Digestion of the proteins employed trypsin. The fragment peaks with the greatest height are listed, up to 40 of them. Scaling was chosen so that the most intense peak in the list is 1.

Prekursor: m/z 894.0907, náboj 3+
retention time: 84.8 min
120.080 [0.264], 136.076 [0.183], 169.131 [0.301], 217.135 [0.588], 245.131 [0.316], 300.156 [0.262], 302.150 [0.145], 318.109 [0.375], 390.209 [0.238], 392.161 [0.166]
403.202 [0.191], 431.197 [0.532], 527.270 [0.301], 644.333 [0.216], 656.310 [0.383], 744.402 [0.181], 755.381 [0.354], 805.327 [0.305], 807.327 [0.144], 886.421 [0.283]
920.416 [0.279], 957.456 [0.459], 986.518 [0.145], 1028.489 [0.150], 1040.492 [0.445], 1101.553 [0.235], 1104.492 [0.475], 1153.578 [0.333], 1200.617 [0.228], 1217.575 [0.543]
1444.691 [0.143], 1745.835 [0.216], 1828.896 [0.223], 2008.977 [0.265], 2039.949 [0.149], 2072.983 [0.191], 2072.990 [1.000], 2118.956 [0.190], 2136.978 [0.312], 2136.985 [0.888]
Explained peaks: 2072.990: y19-CH4SO, 2136.985: y19, 217.135: a2, 1217.575: y11, 431.197: b4, 1104.492: y10, 957.456: y9, 1040.492: y10-CH4SO, 656.310: y6, 318.109: MGE internal, 755.381: y7, 1153.578: y11-CH4SO, 245.131: b2, 2136.978: b19-NH3, 527.270: y5, 886.421: y8, 120.080: Imm-F, 300.156: GEL internal, 390.209: y4, 1745.835: y16, 403.202: a4, 2118.956: y19-H2O, 392.161: PFM[+15.9949] internal, 2039.949: y18, 302.150: b3, 1444.691: y13
Rank 1: IMGELPFM[+15.9949]ATENIIM[+15.9949]AMVEHGASR
Confidence: very strong
Formula: C114H186N30O36S4; Calculated mass: 2679.2529 Da; Precursor mass error: -1.0 ppm; Share of listed intensity explained: 76%; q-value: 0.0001; Residues whose order the peaks leave open: I1-M2, F7-M8, A9-E11, N12-I13, G21-R24